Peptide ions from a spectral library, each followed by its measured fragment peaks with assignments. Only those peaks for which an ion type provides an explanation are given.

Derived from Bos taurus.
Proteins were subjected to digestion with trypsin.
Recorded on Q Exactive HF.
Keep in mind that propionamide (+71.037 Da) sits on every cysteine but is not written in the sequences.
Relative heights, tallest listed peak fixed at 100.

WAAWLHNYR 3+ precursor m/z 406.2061
m_z:86.097 | abundance:83 | assignment:imm(L/I)
m_z:110.071 | abundance:31 | assignment:imm(H)
m_z:115.087 | abundance:11 | assignment:AA-CO internal
m_z:136.076 | abundance:8 | assignment:imm(Y)
m_z:143.081 | abundance:6 | assignment:AA internal
m_z:159.092 | abundance:100 | assignment:imm(W)
m_z:175.119 | abundance:22 | assignment:y1
m_z:230.130 | abundance:13 | assignment:a2
m_z:251.149 | abundance:6 | assignment:LH internal
m_z:258.124 | abundance:12 | assignment:b2
m_z:295.147 | abundance:29 | assignment:y4++
m_z:329.162 | abundance:12 | assignment:b3
m_z:338.184 | abundance:9 | assignment:y2
m_z:351.689 | abundance:17 | assignment:y5++
m_z:435.198 | abundance:5 | assignment:y3-NH3
m_z:436.215 | abundance:8 | assignment:y6-NH3++
m_z:444.728 | abundance:12 | assignment:y6++
m_z:452.225 | abundance:31 | assignment:y3
m_z:480.248 | abundance:12 | assignment:y7++
m_z:515.764 | abundance:11 | assignment:y8++
m_z:589.282 | abundance:55 | assignment:y4
m_z:702.368 | abundance:39 | assignment:y5
m_z:888.441 | abundance:5 | assignment:y6
Est. probability: 99%